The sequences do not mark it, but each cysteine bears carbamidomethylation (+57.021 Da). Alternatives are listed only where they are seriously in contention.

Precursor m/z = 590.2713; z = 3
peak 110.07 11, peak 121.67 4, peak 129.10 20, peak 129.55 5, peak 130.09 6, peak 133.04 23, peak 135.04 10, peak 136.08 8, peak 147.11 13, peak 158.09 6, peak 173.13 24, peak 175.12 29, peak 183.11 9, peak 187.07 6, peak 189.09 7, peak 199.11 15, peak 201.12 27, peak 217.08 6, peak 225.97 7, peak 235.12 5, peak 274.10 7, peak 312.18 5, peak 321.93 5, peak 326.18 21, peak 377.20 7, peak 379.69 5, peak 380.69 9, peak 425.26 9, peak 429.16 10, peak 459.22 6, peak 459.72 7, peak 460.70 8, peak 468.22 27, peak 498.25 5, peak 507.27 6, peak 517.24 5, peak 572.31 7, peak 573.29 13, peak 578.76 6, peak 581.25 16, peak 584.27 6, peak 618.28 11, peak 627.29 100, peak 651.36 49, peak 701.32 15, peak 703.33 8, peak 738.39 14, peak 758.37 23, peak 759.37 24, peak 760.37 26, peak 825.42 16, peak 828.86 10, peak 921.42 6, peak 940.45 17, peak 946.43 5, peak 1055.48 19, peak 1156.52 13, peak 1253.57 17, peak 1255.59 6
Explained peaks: 175.12: y1+ | 312.18: y2+ | 425.26: y3+ | 651.36: y5+ | 326.18: y5++ | 738.39: y6+ | 825.42: y7+ | 940.45: y8+ | 1055.48: y9+ | 1156.52: y10+ | 578.76: y10++ | 1253.57: y11+ | 627.29: y11++ | 201.12: b2+ | 158.09: y1-NH3+ | 618.28: y11-H2O++ | 183.11: b2-H2O+ | 173.13: a2+ | 584.27: p-H2O+++ | 187.07: internal EG | 189.09: internal SE-CO | 199.11: internal PT | 217.08: internal SE | 274.10: internal SEG | 429.16: internal PTDD | 110.07: imm(H)
Peptide: LSEGEPTDDSSPEIHR, very strong, 99%
Mass error: +0.5 ppm; Explained intensity: 57%; Residues whose order the peaks leave open: L1-S2, E3-E5, P12-E13

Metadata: Source organism: Scophthalmus maximus. Sample details: material: liver lipid droplets; time: 48 hours post-injection; treatment: PBS injection (control). Protease used: trypsin. Peptides were fragmented with HCD and the spectra were recorded on Q Exactive HF.